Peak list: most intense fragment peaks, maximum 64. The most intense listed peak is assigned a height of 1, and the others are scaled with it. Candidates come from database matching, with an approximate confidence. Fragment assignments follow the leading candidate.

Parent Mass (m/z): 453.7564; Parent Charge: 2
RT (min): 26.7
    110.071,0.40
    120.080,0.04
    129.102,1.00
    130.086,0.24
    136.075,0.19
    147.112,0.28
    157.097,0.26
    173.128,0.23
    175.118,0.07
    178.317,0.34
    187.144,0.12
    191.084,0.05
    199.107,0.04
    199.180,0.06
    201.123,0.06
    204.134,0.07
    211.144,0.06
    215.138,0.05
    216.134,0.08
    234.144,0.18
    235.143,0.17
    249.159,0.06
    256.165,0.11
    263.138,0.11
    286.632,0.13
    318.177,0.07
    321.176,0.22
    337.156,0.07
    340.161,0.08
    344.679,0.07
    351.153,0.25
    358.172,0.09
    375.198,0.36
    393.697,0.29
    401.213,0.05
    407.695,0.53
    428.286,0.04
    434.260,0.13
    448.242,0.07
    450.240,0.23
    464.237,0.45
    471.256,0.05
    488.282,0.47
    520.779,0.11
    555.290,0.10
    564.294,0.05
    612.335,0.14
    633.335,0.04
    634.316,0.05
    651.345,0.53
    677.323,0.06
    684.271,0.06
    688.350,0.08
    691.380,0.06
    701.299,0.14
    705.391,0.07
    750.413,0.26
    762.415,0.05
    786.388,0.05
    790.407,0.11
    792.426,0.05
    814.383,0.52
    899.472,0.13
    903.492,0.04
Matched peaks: 147.112 = y(1), 204.134 = y(2), 318.177 = y(3), 375.198 = y(4), 488.282 = y(5), 651.345 = y(6), 750.413 = y(7), 157.097 = b(2), 256.165 = b(3), 130.086 = y(1)-NH3, 358.172 = y(4)-NH3, 471.256 = y(5)-NH3, 634.316 = y(6)-NH3, 401.213 = b(4)-H2O, 129.102 = a(2), 136.075 = imm Y
ID: GVVYLGNGK
Posterior probability: 99%
Could also be: none found
Mods: none; Precursor error: +1.3 ppm; Intensity explained: 38%; Bond coverage: 7 of 8; Observed mass: 905.498 Da

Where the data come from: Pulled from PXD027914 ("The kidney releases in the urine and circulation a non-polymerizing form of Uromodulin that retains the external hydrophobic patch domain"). Experimental condition: organism: Homo sapiens; method: Orbitrap Fusion Lumos, trypsin digest, EThcD. The sample was digested using trypsin. These are HCD spectra.